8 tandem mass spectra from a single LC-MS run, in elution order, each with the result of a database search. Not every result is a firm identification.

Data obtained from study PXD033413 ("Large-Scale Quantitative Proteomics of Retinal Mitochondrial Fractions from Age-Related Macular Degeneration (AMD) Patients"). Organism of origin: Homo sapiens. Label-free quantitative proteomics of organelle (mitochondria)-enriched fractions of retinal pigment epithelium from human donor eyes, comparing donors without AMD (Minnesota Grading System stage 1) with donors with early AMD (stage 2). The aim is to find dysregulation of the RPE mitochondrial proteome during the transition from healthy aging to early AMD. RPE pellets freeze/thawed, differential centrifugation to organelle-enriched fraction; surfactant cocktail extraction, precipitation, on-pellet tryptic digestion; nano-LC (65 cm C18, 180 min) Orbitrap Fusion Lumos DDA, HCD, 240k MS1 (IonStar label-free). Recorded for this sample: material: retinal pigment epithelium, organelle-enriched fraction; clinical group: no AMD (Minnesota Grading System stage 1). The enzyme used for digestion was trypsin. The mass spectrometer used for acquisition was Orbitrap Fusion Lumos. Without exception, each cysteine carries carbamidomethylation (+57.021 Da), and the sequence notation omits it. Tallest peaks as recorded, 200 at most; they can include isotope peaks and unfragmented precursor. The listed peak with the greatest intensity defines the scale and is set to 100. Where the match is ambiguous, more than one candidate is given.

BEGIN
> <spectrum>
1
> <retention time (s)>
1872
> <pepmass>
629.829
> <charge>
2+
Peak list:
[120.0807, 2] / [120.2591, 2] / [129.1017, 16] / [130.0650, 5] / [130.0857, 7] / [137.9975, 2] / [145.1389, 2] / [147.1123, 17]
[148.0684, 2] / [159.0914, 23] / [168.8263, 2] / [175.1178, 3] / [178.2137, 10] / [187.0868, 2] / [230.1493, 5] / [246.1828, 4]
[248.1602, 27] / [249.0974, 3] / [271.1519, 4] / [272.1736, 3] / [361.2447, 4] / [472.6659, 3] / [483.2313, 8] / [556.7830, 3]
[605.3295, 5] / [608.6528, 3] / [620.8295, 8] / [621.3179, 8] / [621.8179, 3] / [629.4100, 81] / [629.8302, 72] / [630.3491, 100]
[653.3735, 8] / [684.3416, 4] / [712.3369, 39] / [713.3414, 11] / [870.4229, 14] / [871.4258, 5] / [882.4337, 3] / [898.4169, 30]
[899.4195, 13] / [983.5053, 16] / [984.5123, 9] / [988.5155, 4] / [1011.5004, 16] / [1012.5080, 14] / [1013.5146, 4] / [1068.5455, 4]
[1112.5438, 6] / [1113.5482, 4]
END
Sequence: RNPDTQWITK (prob. 99%)
Labelled peaks:
y1-H2O 129.1017
y1-NH3 130.0857
y1 147.1123
W immonium 159.0914
y2-H2O 230.1493
y2 248.1602
b2 271.1519
y3 361.2447
b4 483.2313
b9^2 556.7830
prec-H2O^2 620.8295
prec-NH3^2 621.3179
prec-NH3^2 isotope 621.8179
prec^2 629.8302
a6 684.3416
b6 712.3369
b6 isotope 713.3414
a7 870.4229
a7 isotope 871.4258
b7 898.4169
b7 isotope 899.4195
a8 983.5053
a8 isotope 984.5123
y8 988.5155
b8 1011.5004
b8 isotope 1012.5080
b8 2nd isotope 1013.5146
b9 1112.5438
b9 isotope 1113.5482

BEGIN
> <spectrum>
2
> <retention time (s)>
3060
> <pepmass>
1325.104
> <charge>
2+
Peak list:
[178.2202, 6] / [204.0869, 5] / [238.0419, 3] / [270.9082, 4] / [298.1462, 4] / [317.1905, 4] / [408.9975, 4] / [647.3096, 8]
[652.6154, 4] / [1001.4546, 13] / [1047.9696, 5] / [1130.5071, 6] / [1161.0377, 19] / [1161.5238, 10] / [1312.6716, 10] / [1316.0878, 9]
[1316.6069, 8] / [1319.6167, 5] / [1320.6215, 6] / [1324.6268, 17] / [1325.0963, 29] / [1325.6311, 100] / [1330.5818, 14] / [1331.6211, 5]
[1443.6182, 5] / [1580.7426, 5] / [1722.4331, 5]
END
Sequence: GAAEPEAQLSN(deam)HLAEEGPAEGSGEAAR (prob. 85%); or GAAEPEAQ(deam)LSNHLAEEGPAEGSGEAAR (prob. 5%)
Positional isomers that this scan does not fully resolve.
Labelled peaks for the first candidate:
y3 317.1905
y7 647.3096
y11 1001.4546
y21^2 1047.9696
y12 1130.5071
y23^2 1161.0377
prec-H2O^2 1316.0878
prec-NH3^2 1316.6069
b13 1319.6167
b13 isotope 1320.6215
prec^2 1325.0963
y14 1330.5818
y16 1580.7426

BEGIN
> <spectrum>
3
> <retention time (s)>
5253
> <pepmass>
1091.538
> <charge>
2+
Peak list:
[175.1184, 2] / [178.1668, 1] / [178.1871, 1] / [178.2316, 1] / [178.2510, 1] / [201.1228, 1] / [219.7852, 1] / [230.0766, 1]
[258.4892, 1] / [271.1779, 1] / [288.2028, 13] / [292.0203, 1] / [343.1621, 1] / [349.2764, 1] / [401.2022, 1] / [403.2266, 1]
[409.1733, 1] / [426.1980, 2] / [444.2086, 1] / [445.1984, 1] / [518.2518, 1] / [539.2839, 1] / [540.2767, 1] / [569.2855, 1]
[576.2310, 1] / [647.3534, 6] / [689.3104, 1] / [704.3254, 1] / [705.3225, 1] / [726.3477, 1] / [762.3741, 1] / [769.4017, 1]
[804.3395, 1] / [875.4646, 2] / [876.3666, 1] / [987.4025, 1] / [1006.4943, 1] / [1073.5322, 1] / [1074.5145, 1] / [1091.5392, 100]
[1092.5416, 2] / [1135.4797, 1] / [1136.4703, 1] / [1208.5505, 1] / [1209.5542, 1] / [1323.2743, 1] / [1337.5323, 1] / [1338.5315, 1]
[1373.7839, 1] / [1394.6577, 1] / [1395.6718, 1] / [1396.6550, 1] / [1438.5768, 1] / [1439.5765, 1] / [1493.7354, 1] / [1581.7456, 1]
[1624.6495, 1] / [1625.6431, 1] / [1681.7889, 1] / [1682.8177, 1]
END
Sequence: LSEAVTSVSVSDEAITQTMGR picked at isotope +1 (prob. 90%)
Labelled peaks:
y1 175.1184
b2 201.1228
b4 401.2022
y13-NH3^2 689.3104
b8-H2O 769.4017
y9 1006.4943
y11 1208.5505
y11 isotope 1209.5542
y13 1394.6577
y13 isotope 1395.6718
y14 1493.7354
y16 1681.7889

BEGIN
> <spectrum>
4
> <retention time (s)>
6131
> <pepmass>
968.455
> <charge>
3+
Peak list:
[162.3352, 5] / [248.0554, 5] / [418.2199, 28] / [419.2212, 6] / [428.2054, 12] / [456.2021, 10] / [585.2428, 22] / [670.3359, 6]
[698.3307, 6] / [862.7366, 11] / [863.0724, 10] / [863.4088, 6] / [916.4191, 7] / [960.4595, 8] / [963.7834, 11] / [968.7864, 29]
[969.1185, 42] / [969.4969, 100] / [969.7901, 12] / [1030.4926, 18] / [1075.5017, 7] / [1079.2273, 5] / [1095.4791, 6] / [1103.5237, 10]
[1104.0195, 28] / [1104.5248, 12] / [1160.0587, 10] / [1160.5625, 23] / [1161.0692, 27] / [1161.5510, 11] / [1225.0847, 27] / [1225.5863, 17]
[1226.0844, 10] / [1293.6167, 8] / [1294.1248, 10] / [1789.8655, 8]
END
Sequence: GNFHEIFNLTENERPLAVCEN(deam)GWR (prob. 60%)
Labelled peaks:
y3 418.2199
y3 isotope 419.2212
a4 428.2054
b4 456.2021
b5 585.2428
a6 670.3359
b6 698.3307
y15^2 916.4191
y18^2 1103.5237
y19^2 1160.0587
y19^2 isotope 1160.5625
y19^2 2nd isotope 1161.0692

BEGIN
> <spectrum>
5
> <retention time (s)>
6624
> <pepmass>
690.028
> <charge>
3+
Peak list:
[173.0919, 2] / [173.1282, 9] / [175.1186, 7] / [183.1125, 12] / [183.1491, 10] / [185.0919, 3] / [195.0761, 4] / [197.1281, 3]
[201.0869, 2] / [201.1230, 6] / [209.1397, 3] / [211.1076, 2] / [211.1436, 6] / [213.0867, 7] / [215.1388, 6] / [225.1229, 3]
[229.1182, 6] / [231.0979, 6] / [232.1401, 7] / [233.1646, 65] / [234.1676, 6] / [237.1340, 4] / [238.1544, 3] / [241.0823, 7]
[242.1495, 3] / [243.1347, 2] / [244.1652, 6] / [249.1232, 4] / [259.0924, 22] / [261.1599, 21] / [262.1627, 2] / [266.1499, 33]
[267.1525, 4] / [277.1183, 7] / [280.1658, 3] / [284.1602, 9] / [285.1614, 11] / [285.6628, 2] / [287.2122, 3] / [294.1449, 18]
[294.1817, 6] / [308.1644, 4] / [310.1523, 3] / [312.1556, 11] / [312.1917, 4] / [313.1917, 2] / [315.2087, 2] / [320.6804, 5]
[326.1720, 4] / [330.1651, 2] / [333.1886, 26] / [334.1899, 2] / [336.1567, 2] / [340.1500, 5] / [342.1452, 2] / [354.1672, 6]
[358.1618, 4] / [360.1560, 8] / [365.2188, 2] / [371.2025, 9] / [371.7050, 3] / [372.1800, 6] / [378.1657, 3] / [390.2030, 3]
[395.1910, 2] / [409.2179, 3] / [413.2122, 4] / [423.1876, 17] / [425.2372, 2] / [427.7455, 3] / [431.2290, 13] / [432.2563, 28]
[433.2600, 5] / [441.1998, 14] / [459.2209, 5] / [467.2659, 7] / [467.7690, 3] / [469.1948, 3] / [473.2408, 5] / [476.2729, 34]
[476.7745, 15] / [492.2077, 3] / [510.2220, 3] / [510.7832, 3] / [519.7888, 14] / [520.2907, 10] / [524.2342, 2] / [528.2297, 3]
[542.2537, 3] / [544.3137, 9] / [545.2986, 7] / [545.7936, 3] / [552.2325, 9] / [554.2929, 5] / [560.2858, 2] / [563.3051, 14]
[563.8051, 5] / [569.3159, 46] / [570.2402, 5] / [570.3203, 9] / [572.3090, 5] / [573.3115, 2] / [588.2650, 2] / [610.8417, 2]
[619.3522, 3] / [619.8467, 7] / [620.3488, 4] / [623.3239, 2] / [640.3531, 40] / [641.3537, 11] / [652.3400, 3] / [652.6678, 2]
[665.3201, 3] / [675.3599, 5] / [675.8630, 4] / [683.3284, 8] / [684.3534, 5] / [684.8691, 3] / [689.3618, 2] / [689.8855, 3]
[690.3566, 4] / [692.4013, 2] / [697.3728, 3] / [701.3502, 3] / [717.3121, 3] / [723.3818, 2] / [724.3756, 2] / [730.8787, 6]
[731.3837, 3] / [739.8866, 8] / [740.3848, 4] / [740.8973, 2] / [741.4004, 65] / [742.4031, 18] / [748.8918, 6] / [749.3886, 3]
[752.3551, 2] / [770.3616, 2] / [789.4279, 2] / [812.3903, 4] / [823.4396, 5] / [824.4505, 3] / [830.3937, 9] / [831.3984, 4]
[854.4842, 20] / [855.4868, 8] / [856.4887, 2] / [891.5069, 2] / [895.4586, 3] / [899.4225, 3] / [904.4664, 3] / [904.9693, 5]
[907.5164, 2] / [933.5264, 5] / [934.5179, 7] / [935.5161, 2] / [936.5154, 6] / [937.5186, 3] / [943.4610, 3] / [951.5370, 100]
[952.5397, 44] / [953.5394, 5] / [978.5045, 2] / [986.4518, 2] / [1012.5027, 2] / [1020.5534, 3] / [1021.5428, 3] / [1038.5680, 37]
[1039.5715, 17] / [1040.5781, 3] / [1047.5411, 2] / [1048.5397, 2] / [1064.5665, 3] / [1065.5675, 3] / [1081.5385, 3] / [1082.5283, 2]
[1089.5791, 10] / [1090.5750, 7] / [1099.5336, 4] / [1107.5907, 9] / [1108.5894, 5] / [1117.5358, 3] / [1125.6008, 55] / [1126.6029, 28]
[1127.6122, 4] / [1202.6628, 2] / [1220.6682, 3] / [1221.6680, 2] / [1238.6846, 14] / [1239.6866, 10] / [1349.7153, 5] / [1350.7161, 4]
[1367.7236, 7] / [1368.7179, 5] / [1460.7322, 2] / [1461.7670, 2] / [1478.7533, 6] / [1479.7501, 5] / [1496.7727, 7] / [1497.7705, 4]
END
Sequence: no reliable match

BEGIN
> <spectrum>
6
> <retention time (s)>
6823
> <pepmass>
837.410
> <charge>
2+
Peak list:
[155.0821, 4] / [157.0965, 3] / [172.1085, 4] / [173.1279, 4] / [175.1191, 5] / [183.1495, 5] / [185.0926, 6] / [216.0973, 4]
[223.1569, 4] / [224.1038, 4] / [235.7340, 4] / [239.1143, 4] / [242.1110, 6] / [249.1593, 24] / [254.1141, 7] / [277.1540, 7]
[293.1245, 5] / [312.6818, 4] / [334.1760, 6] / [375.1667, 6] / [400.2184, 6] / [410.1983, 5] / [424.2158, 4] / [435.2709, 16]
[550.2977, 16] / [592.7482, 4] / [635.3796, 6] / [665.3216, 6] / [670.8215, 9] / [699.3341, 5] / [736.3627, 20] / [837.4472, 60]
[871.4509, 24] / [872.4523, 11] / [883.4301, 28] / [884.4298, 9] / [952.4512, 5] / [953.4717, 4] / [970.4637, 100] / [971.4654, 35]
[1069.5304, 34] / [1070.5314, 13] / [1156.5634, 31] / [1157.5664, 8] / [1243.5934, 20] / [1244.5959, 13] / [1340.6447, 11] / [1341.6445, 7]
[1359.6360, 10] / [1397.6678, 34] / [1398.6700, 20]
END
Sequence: LYGPSSVSFADDFVR(me) (prob. 35%); or LYGPSSVSFADD(me)FVR (prob. 35%)
Positional isomers that this scan does not fully resolve.
Labelled peaks for the first candidate:
int(GP) 155.0821
int(PS-CO) 157.0965
y1-NH3 172.1085
int(PS) 185.0926
int(GPS-H2O) 224.1038
int(GPS) 242.1110
a2 249.1593
b2 277.1540
b3 334.1760
y3 435.2709
y4 550.2977
y5 665.3216
y12^2 670.8215
y13^2 699.3341
y6 736.3627
y7 883.4301
y7 isotope 884.4298
y8-H2O 952.4512
y8 970.4637
y8 isotope 971.4654
y9 1069.5304
y9 isotope 1070.5314
y10 1156.5634
y10 isotope 1157.5664
y11 1243.5934
y11 isotope 1244.5959
y12 1340.6447
y12 isotope 1341.6445
y13 1397.6678
y13 isotope 1398.6700

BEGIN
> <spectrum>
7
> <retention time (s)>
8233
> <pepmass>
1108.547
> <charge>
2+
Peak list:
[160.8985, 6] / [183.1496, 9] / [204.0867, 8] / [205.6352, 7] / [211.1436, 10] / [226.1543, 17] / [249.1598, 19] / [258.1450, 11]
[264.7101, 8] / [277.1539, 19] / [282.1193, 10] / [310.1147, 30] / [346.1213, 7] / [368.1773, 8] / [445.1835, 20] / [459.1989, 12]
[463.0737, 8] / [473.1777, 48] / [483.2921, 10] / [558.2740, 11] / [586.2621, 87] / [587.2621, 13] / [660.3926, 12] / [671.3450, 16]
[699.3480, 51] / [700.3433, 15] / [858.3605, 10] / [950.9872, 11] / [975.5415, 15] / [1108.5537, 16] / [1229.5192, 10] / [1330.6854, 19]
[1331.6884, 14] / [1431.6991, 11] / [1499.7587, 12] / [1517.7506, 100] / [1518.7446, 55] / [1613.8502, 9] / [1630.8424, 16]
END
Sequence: N(deam)GHYIIPQMADSLDLSELAK (prob. 85%)
Labelled peaks:
int(IP-CO) 183.1496
int(IP) 211.1436
int(YI-CO) 249.1598
int(YI) 277.1539
a3 282.1193
b3 310.1147
a4 445.1835
b4 473.1777
b5 586.2621
b5 isotope 587.2621
y6 660.3926
b6 699.3480
y9 975.5415
prec^2 1108.5537
y14 1517.7506
y14 isotope 1518.7446
y15 1630.8424

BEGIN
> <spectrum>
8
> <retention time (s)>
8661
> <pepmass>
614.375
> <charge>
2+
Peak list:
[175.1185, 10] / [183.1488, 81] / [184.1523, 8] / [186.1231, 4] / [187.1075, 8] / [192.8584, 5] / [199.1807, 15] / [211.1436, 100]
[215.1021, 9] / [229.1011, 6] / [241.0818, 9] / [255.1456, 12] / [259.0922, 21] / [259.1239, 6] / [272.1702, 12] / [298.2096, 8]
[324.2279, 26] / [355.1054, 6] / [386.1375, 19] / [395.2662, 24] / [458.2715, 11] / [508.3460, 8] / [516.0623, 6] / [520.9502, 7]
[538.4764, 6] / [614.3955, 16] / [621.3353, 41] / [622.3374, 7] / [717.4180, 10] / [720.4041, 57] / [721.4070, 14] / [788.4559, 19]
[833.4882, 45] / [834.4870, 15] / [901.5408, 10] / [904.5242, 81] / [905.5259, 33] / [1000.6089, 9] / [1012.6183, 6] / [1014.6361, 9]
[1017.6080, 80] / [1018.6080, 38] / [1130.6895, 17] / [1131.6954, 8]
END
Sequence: PLIALVYSVPR (prob. 99%)
Labelled peaks:
y1 175.1185
a2 183.1488
a2 isotope 184.1523
int(SV) 187.1075
b2 211.1436
y2-NH3 255.1456
y2 272.1702
int(LIA) 298.2096
b3 324.2279
b4 395.2662
y4 458.2715
b5 508.3460
y5 621.3353
y5 isotope 622.3374
y6 720.4041
y6 isotope 721.4070
y7 833.4882
y7 isotope 834.4870
y8 904.5242
y8 isotope 905.5259
y9 1017.6080
y9 isotope 1018.6080
y10 1130.6895
y10 isotope 1131.6954